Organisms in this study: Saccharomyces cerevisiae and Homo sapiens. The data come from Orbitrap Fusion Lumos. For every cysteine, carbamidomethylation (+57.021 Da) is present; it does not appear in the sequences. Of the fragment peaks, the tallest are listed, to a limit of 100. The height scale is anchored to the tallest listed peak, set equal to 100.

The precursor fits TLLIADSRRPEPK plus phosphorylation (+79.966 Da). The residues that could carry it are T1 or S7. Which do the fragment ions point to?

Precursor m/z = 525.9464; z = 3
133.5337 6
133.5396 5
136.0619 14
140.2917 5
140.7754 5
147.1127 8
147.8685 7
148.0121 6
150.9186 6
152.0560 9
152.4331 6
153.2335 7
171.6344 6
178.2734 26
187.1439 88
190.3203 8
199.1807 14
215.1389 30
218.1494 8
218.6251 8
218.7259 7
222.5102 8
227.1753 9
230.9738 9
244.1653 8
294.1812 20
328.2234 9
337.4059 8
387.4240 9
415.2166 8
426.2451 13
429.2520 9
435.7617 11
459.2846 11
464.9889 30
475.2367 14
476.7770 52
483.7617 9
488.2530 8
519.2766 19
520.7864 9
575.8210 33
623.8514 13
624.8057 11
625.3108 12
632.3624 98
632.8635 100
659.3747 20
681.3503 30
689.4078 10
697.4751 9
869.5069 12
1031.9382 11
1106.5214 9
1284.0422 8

It is S7, and not T1, that fits b2 at 215.1389, y7^2+ at 475.2367 and y11^2+ at 681.3503. So it is S7: TLLIADS(ph)RRPEPK.

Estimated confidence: 0.99
What each peak is:
| m/z | ion |
|---|---|
| 147.1127 | y1 |
| 244.1653 | y2 |
| 475.2367 | y7^2+ |
| 624.8057 | y10^2+ |
| 681.3503 | y11^2+ |
| 215.1389 | b2 |
| 328.2234 | b3 |
| 426.2451 | y7-H3PO4^2+ |
| 483.7617 | y8-H3PO4^2+ |
| 519.2766 | y9-H3PO4^2+ |
| 575.8210 | y10-H3PO4^2+ |
| 632.3624 | y11-H3PO4^2+ |
| 187.1439 | a2 |
| 625.3108 | y10^2+ M+1 |
| 632.8635 | y11-H3PO4^2+ M+1 |